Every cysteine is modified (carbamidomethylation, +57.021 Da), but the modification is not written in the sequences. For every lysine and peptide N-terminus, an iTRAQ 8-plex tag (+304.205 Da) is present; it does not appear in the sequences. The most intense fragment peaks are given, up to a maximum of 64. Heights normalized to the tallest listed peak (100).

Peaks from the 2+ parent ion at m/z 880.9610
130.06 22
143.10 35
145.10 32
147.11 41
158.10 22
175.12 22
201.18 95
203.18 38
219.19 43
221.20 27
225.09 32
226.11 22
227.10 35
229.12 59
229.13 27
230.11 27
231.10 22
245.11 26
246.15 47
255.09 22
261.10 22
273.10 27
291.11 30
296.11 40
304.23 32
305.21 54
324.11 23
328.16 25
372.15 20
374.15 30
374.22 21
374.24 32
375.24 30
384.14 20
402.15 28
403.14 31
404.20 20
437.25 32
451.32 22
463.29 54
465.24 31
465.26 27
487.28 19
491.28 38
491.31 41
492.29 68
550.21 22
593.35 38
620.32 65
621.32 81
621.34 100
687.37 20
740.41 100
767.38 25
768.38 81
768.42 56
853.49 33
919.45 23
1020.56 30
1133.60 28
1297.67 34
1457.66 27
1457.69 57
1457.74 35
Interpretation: CYLTMTQALEAR
Certainty: probable
Modified residues: only the fixed ones; Error: +9.7 ppm; Intensity explained: 10%; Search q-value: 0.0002; Measured neutral mass: 1759.907 Da
Labelled peaks:
- 305.21: whole tag
- 246.15: y2
- 437.25: a1
- 465.24: b1
- 919.45: y8
- 175.12: y1
- 687.37: y6

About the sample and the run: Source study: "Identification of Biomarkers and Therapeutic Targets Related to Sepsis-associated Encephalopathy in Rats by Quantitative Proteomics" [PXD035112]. The material is from Rattus norvegicus. Sample conditions: strain: Sprague-Dawley; material: whole brain tissue; time: 24 h after surgery; mixed groups: cecal ligation and puncture sepsis and sham surgery. The peptides result from digestion with trypsin. Analysis was carried out on TripleTOF 5600.